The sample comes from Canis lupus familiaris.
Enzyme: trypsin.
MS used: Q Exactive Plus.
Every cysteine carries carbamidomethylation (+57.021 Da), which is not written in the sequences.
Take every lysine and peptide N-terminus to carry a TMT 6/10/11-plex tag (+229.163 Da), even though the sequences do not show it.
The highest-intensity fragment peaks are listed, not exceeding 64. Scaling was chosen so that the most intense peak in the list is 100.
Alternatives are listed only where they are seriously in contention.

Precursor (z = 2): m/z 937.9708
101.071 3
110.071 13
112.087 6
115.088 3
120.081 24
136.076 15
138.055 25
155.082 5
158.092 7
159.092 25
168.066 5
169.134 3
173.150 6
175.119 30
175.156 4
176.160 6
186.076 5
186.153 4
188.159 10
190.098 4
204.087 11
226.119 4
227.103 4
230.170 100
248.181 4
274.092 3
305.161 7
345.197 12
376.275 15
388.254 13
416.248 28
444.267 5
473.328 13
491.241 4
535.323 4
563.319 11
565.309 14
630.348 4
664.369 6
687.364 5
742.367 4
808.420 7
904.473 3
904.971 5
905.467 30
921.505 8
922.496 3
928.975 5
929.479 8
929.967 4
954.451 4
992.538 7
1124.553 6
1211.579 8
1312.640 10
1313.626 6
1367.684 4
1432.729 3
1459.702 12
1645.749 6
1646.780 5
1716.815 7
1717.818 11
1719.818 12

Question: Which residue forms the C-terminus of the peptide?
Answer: R = arginine.

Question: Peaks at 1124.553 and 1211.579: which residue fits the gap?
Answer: The gap is 87.026, which matches serine (S), residue mass 87.032.

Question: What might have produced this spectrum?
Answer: WFTSGLASNSSWFR
Probability: 0.99

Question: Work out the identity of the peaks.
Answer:
112.087	immonium R-NH3
120.081	immonium F
158.092	y(1)-NH3
159.092	immonium W
175.119	y(1)
230.170	whole tag
305.161	y(2)-NH3
388.254	a(1)
416.248	b(1)
491.241	y(3)-NH3
535.323	a(2)
563.319	b(2)
664.369	b(3)
808.420	b(5)
921.505	b(6)
928.975	precursor-H2O++
929.479	precursor-H2O++ isotope
954.451	y(8)
992.538	b(7)
1124.553	y(10)
1211.579	y(11)
1312.640	y(12)
1367.684	b(11)
1459.702	y(13)
Probable second peptide in the scan: DVWGIEGPIDAAFTR, 2+, precursor 938.50. Ions: b(2) 444.267, y(5) 565.309, b(3) 630.348, b(4) 687.364, y(13) 1432.729